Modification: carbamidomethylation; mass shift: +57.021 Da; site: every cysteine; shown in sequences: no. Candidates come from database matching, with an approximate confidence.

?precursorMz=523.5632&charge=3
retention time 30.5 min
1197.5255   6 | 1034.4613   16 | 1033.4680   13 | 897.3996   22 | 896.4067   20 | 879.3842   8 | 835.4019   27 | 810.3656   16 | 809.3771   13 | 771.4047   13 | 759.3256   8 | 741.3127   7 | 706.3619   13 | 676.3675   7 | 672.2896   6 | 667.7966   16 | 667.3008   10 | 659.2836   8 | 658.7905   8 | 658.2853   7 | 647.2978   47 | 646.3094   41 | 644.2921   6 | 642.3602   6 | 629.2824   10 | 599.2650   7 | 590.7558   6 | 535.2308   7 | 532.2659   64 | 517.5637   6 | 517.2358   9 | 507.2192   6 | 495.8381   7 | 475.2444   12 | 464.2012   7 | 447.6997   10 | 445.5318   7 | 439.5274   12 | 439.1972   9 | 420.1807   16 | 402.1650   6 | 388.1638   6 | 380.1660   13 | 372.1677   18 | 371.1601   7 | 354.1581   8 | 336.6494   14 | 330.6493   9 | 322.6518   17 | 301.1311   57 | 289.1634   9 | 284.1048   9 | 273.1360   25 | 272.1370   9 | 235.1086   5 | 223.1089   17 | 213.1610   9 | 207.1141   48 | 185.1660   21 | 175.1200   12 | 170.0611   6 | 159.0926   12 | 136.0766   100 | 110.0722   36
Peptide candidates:
- AYHYHSYN(deam)GWNR	95%
Molecular formula: C72H89N21O20
Share of listed intensity explained: 65%
Bonds covered: 10 of 11
From protein: DnaJ homolog subfamily C member 10 (DNAJC10, Q8IXB1)
Species: Homo sapiens
Measured neutral mass: 1567.668 Da
Assigned peaks:
1197.5255   6 y_9 | 1034.4613   16 y_8 | 1033.4680   13 n/a | 897.3996   22 y_7 | 896.4067   20 n/a | 879.3842   8 y_7-H2O | 835.4019   27 n/a | 810.3656   16 y_6 | 809.3771   13 n/a | 771.4047   13 n/a | 759.3256   8 b_6 | 741.3127   7 b_6-H2O | 706.3619   13 n/a | 676.3675   7 n/a | 672.2896   6 b_5 | 667.7966   16 y_10++ | 667.3008   10 n/a | 659.2836   8 y_10-NH3++ | 658.7905   8 y_10-H2O++ | 658.2853   7 n/a | 647.2978   47 y_5 | 646.3094   41 n/a | 644.2921   6 n/a | 642.3602   6 n/a | 629.2824   10 n/a | 599.2650   7 y_9++ | 590.7558   6 y_9-NH3++ | 535.2308   7 b_4 | 532.2659   64 y_4 | 517.5637   6 prec-H2O+++ | 517.2358   9 n/a | 507.2192   6 n/a | 495.8381   7 n/a | 475.2444   12 y_3 | 464.2012   7 n/a | 447.6997   10 n/a | 445.5318   7 y_10+++ | 439.5274   12 n/a | 439.1972   9 n/a | 420.1807   16 n/a | 402.1650   6 n/a | 388.1638   6 YHS internal | 380.1660   13 b_6++ | 372.1677   18 b_3 | 371.1601   7 b_6-H2O++ | 354.1581   8 b_3-H2O | 336.6494   14 b_5++ | 330.6493   9 n/a | 322.6518   17 n/a | 301.1311   57 YH internal | 289.1634   9 y_2 | 284.1048   9 n/a | 273.1360   25 YH-CO internal | 272.1370   9 y_2-NH3 | 235.1086   5 b_2 | 223.1089   17 n/a | 213.1610   9 n/a | 207.1141   48 a_2 | 185.1660   21 n/a | 175.1200   12 y_1 | 170.0611   6 n/a | 159.0926   12 immonium W | 136.0766   100 immonium Y | 110.0722   36 immonium H

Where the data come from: The sample under study is from Homo sapiens. The proteins were cleaved with trypsin. The fragmentation method was HCD.